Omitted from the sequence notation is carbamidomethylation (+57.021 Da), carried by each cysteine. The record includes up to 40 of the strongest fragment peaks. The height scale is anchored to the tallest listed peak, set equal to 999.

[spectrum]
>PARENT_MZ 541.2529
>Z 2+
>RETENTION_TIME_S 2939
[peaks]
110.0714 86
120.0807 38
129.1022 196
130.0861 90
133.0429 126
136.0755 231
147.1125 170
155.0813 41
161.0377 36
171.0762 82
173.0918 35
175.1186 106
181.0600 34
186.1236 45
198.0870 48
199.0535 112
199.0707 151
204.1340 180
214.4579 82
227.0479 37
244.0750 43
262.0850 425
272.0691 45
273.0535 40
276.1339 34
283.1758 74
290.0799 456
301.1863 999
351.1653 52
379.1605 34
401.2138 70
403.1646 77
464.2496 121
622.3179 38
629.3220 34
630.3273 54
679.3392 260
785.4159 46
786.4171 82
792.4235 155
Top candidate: CEIGSAYPGK
P(correct): 99%
Alternatives: none
Modified residues: only the fixed ones
Formula: C46H72N12O16S
Precursor mass error: +0.2 ppm
Intensity explained: 74%
Fragment annotation: 129.1022 = y1-18; 130.0861 = y1-17; 133.0429 = a1; 136.0755 = imm(Y); 147.1125 = y1; 155.0813 = int(PG); 186.1236 = y2-18; 204.1340 = y2; 262.0850 = a2; 272.0691 = b2-18; 283.1758 = y3-18; 290.0799 = b2; 301.1863 = y3; 379.1605 = int(GSAY); 403.1646 = b3; 464.2496 = y4; 622.3179 = y6; 679.3392 = y7; 792.4235 = y8

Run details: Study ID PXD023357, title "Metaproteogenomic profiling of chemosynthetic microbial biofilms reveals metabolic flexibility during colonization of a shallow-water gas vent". Experimental condition: organism: microbial mat metagenome (Epsilon- and Gammaproteobacteria); material: filamentous microbial biofilm; setting: shallow-water marine gas vent, about 3 m depth; extract: total protein, Laemmli buffer and urea, in-gel trypsin digest; method: label-free nanoLC-MS/MS, C18, Q Exactive HF, data-dependent acquisition. The protein sample was treated with trypsin for digestion.